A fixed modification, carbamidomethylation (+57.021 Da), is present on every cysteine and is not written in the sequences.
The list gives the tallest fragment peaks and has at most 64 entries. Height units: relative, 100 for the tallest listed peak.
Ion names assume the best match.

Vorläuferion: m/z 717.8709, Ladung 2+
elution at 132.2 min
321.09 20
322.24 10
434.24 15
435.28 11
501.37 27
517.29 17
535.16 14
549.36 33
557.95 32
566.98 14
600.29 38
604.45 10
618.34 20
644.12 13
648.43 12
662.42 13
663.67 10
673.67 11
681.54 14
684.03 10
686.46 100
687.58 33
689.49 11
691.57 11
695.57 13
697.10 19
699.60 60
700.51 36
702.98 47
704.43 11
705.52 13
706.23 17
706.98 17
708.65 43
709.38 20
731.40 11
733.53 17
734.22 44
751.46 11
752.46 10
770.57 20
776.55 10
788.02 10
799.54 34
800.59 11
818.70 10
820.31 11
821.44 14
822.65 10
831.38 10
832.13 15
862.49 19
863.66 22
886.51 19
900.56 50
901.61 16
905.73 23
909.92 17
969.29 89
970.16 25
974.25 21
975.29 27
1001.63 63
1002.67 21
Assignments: y2 322.24, y4 549.36, y5 686.46, y6 799.54, y7 900.56, y8 1001.63, y9++ 557.95, b2 321.09, b3 434.24, b4 535.16, b7 886.51, b4-H2O 517.29, b5-H2O 618.34, b6-H2O 731.40, parent-H2O++ 708.65, y5 M+1 687.58, y6 M+1 800.59, y7 M+1 901.61, y8 M+1 1002.67
Match: (fo)-YEITTIHNLFR
Probability: 0.85
Formula: C66H99N17O19 | Share of listed intensity explained: 39% | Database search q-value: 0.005 | Protein match: Heparin cofactor 2 (SERPIND1, P05546) | Observed mass: 1433.727 Da | Stretches of unproven order: Y1-E2, N8-L9, F10-R11

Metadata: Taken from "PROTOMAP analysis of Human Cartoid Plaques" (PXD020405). In terms of species, the sample is from Homo sapiens. Digestion enzyme: trypsin. The fragmentation method was CID. The fragment scans are low resolution (about ±0.5 m/z).